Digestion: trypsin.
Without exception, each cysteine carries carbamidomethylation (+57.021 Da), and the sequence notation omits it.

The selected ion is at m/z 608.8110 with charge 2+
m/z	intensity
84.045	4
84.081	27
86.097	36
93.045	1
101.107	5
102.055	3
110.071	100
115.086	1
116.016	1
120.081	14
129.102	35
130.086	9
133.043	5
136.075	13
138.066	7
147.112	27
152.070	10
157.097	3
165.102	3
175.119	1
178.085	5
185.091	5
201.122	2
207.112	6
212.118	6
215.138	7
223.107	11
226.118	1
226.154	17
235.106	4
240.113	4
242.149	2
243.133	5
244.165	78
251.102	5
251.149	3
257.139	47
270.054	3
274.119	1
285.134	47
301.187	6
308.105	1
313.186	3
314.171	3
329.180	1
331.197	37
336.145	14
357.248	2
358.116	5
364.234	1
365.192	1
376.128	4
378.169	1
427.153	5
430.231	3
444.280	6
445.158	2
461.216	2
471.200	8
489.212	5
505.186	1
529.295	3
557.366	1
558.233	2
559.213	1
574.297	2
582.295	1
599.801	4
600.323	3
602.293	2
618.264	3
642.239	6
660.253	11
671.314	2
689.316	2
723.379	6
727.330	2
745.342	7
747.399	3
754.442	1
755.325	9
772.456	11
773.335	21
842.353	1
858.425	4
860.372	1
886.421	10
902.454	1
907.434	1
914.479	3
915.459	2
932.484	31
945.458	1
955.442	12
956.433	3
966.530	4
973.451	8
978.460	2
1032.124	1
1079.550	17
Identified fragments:
  84.081 K-NH3 immonium
  86.097 L/I immonium
  101.107 K immonium
  110.071 H immonium
  120.081 F immonium
  129.102 y1-H2O+
  130.086 y1-NH3+
  133.043 C(cam) immonium
  147.112 y1+
  157.097 SP-CO internal
  185.091 SP internal
  201.122 IS internal
  215.138 TL internal
  226.154 y2-H2O+
  244.165 y2+
  257.139 a2+
  285.134 b2+
  308.105 FC internal
  313.186 y3-H2O+
  314.171 y3-NH3+
  329.180 GGTL internal
  331.197 y3+
  376.128 CGGT internal
  378.169 b7-H2O++
  427.153 b3-H2O+
  444.280 y4+
  557.366 y5+
  599.801 precursor-H2O++
  642.239 b6-H2O+
  660.253 b6+
  745.342 a7+
  754.442 y8-H2O+
  755.325 b7-H2O+
  772.456 y8+
  773.335 b7+
  858.425 a8+
  886.421 b8+
  914.479 y9-H2O+
  915.459 y9-NH3+
  932.484 y9+
  945.458 a9+
  955.442 b9-H2O+
  973.451 b9+
  1079.550 y10+
Ranked matches:
  HFCGGTLISPK 0.99
Modified residues: only the fixed ones
Calculated mass: 1215.6070 Da
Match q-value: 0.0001
Stretches of unproven order: G4-T6